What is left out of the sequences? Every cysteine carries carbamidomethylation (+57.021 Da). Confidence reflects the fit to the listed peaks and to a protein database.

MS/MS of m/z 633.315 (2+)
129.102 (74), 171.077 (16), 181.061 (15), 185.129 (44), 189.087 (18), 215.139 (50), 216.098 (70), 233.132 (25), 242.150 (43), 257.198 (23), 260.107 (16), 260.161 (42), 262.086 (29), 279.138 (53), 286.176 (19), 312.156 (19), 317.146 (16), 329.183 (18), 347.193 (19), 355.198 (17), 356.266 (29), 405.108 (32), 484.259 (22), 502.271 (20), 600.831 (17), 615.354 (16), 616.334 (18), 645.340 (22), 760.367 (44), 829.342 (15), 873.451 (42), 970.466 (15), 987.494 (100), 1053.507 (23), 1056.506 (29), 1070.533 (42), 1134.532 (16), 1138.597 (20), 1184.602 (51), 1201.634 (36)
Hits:
* KKVCEDLNM(ox)L (firm)
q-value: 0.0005
Protein match: Propionyl-CoA carboxylase beta chain, mitochondrial (pccb-1, Q20676)
Taxon: Caenorhabditis elegans
Peptide ends: one end was not made by the enzyme
Residues whose order the peaks leave open: C4-E5
Ion assignments:
| m/z | ion |
|---|---|
| 215.139 | y(2)-CH4SO |
| 257.198 | b(2) |
| 279.138 | y(2) |
| 329.183 | y(3)-CH4SO |
| 356.266 | b(3) |
| 405.108 | internal-CED |
| 645.340 | b(5) |
| 760.367 | b(6) |
| 873.451 | b(7) |
| 970.466 | b(8)-NH3 |
| 987.494 | b(8) |
| 1070.533 | b(9)-CH4SO |
| 1134.532 | b(9) |

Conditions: Sample source (organism): Caenorhabditis elegans. Sample details: strain: syp-4::ha(ie29); gfp::cosa-1(meIs8); genotype: HA-tagged SYP-4, GFP-tagged COSA-1; material: meiotic nuclei from germline; time: young adult (48 hours after L1); medium: peptone-enriched nematode growth medium with E. coli OP50; treatment: bait: anti-HA antibody (SYP-4::HA); extract: anti-HA immunoprecipitation, in-gel digestion. The proteins underwent chymotrypsin digestion.